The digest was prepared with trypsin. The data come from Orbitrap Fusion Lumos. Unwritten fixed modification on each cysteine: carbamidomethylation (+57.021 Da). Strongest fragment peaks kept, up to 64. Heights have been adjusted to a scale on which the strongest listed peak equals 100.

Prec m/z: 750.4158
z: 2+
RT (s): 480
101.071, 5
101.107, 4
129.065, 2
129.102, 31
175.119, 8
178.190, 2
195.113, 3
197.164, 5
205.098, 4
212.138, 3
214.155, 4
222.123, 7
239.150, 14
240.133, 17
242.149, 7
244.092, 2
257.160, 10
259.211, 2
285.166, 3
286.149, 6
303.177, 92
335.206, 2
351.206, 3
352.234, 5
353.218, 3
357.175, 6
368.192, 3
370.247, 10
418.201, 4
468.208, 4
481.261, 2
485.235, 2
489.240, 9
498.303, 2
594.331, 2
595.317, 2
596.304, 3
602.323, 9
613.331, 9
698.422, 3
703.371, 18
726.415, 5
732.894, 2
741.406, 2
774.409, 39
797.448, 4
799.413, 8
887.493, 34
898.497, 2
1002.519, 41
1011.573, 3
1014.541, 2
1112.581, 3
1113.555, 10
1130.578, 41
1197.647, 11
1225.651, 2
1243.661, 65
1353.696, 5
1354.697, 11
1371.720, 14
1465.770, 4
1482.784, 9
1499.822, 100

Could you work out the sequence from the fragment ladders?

The uncharged mass of the precursor at m/z 750.4158 (2+) is 1498.817 Da.

y series read C-terminus first; origin at water plus a proton (19.018):
y1 175.119: +156.101 = R
y2 303.177: +128.058 = Q
y3 418.201: +115.024 = D
y4 489.240: +71.039 = A
y5 602.323: +113.083 = L/I
y6 703.371: +101.048 = T
y7 774.409: +71.038 = A
y8 887.493: +113.084 = L/I
y9 1002.519: +115.026 = D
y10 1130.578: +128.059 = Q
y11 1243.661: +113.083 = L/I
y12 1371.720: +128.059 = Q
MH+ - last y ion: 128.10 = K

With a proton (1.007) as the starting point, the b ladder from the N-terminus reads:
b2 257.160: +256.153 = maybe K + Q; order not shown
b3 370.247: +113.087 = L/I
b4 498.303: +128.056 = Q
b5 613.331: +115.028 = D
b6 726.415: +113.084 = L/I
b7 797.448: +71.033 = A
b8 898.497: +101.049 = T
b9 1011.573: +113.076 = L/I
b 1197.647: +186.074 = maybe W, or A + D, or E + G; order not shown
The gap from the last b ion to the whole peptide (MH+, less water) is 284.17, which corresponds to maybe Q + R; order not shown

We match the spectrum to KQLQDIATLADQR, calculated mass 1498.810 Da. Telling L from I takes more than these masses.

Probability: 0.99
Peak labels:
175.119: y1
303.177: y2
418.201: y3
489.240: y4
602.323: y5
703.371: y6
774.409: y7
887.493: y8
1002.519: y9
1130.578: y10
1243.661: y11
1371.720: y12
257.160: b2
370.247: b3
498.303: b4
613.331: b5
726.415: b6
797.448: b7
898.497: b8
1011.573: b9
1197.647: b11
285.166: y2-H2O
286.149: y2-NH3
1113.555: y10-NH3
1225.651: y11-H2O
1353.696: y12-H2O
1354.697: y12-NH3
239.150: b2-H2O
240.133: b2-NH3
352.234: b3-H2O
353.218: b3-NH3
595.317: b5-H2O
596.304: b5-NH3
101.107: a1
698.422: a6
741.406: parent-H2O++
1499.822: parent
214.155: int(QL-CO)
242.149: int(QL)
244.092: int(QD)
357.175: int(LQD)
485.235: int(QLQD)
101.071: imm(Q)